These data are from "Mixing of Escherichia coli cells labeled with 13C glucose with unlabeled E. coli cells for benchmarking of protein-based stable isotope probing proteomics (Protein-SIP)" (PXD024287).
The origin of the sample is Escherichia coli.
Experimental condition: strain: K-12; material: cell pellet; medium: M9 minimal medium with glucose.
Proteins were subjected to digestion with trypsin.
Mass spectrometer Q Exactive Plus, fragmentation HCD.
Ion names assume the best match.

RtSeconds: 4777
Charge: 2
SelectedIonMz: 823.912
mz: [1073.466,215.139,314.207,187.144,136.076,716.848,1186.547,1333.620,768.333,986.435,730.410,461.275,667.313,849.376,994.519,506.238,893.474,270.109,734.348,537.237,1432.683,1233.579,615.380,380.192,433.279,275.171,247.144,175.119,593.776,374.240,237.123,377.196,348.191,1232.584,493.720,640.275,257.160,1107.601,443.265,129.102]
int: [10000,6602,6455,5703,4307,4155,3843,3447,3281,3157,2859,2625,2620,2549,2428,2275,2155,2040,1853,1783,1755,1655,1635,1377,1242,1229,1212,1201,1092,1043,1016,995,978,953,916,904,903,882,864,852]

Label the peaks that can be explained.
175.119  y1
377.196  y3
506.238  y4
734.348  y6
849.376  y7
986.435  y8
493.720  y8(2+)
1073.466  y9
537.237  y9(2+)
1186.547  y10
593.776  y10(2+)
1333.620  y11
667.313  y11(2+)
1432.683  y12
716.848  y12(2+)
215.139  b2
314.207  b3
461.275  b4
443.265  b4-H2O
187.144  a2
433.279  a4
247.144  int VF
348.191  int FIS

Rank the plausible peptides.
TIVFISHDLDEAMR - 99%

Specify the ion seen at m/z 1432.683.
m/z 1432.683 is assigned as y12, that is, the last 12 residues (VFISHDLDEAMR), charge 1+.

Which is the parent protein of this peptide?
Glycine betaine/proline betaine transport system ATP-binding protein ProV (proV, P14175), residues 217 to 230.